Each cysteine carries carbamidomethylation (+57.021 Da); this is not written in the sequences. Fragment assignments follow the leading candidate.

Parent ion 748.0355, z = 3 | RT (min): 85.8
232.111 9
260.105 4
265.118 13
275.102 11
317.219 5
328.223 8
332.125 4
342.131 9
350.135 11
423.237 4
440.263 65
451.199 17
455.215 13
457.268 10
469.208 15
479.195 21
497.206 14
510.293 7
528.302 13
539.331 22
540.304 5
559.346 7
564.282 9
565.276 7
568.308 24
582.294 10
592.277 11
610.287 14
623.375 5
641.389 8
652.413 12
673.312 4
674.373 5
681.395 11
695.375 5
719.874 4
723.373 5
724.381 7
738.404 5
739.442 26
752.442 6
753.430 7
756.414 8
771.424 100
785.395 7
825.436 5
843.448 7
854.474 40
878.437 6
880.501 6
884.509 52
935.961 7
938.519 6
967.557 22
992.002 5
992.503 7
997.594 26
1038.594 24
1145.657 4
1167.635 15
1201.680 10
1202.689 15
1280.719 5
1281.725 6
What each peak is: y7 (752.442), y8 (880.501), y13(2+) (719.874), y14(2+) (785.395), y15(2+) (878.437), y17(2+) (992.002), b2 (260.105), b5 (673.312), a2 (232.111), y17(2+) 13C (992.503)
Best hit: CVLNWMGDWSLQALHQVGK
Estimated probability: 0.90
Chemical formula: C100H152N28O27S2
Calculated mass: 2241.0823 Da
Precursor error: +1.1 ppm
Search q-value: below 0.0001
Residues whose order the peaks leave open: C1-V2, L3-N4, G7-L11, A13-K19

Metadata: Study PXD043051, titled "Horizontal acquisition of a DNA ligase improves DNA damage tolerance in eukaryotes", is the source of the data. The biological source of the sample is Adineta vaga. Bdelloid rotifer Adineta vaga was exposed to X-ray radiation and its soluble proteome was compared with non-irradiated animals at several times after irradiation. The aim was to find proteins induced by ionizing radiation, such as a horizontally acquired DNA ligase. Conditions of this sample: material: whole animal soluble protein extract. Peptides were generated by digestion with trypsin. Instrument for these spectra: timsTOF Pro.